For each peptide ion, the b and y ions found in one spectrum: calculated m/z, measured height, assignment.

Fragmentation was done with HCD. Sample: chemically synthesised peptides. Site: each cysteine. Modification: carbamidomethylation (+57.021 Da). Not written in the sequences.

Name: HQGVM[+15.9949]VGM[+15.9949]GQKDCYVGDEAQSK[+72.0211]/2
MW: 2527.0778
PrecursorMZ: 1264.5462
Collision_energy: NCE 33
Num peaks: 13
110.071 57 immonium H
266.125 100 b2+
323.146 27 b3+
422.215 63 b4+
505.262 18 y4+
569.250 35 b5+
634.304 78 y5+
668.318 29 b6+
725.340 25 b7+
749.331 19 y6+
806.353 95 y7+
905.421 37 y8+
1057.455 15 b10+

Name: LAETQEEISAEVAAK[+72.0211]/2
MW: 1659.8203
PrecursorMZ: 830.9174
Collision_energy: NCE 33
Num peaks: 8
185.128 82 b2+
314.171 38 b3+
415.219 15 b4+
989.515 12 y9+
1118.558 100 y10+
1246.616 24 y11+
1347.664 44 y12+
1476.706 12 y13+

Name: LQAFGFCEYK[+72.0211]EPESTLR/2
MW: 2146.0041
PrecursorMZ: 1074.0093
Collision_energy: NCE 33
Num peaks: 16
175.119 18 y1+
242.150 61 b2+
288.203 5 y2+
313.187 42 b3+
389.251 6 y3+
476.283 20 y4+
517.277 4 b5+
605.325 3 y5+
662.325 2 y10++
664.345 2 b6+
702.378 100 y6+
831.421 46 y7+
1031.537 37 y8+
1194.600 41 y9+
1323.643 28 y10+
1687.763 19 y13+

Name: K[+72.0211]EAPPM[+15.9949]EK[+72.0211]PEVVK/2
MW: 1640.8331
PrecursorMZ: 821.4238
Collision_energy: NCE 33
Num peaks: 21
147.113 13 y1+
246.181 11 y2+
330.166 38 b2+
345.250 6 y3+
401.203 63 b3+
524.273 1 y8++
571.345 26 y5+
572.800 22 y9++
621.326 100 y10++
656.844 8 y11++
742.344 6 b6+
771.461 9 y6+
871.387 1 b7+
900.504 9 y7+
1047.539 4 y8+
1071.503 5 b8+
1144.592 36 y9+
1241.645 48 y10+
1297.598 8 b10+
1312.682 14 y11+
1441.724 2 y12+

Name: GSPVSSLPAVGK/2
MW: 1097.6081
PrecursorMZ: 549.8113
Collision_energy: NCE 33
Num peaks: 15
145.061 13 b2+
147.113 87 y1+
204.134 52 y2+
242.114 18 b3+
303.203 26 y3+
341.182 10 b4+
374.240 16 y4+
428.214 5 b5+
471.293 100 y5+
477.785 10 y10++
584.377 9 y6+
671.409 18 y7+
758.441 99 y8+
857.509 16 y9+
1041.594 11 y11+

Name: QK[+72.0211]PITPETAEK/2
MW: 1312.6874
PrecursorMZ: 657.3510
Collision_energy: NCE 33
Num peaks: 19
147.113 8 y1+
276.155 4 y2+
329.182 27 b2+
347.193 4 y3+
388.195 1 y7++
426.235 1 b3+
448.240 10 y4+
484.258 2 b8++
493.264 8 y9++
577.283 2 y5+
593.322 3 y10++
640.366 1 b5+
674.336 50 y6+
775.383 30 y7+
888.467 7 y8+
967.509 6 b8+
985.520 100 y9+
1167.589 1 b10+
1185.636 1 y10+

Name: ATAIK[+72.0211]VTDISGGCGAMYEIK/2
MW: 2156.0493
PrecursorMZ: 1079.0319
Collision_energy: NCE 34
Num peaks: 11
147.113 52 y1+
244.129 100 b3+
260.197 76 y2+
357.213 93 b4+
552.303 90 y4+
557.329 89 b5+
683.343 60 y5+
754.380 32 y6+
811.402 37 y7+
1028.454 38 y9+
1085.475 39 y10+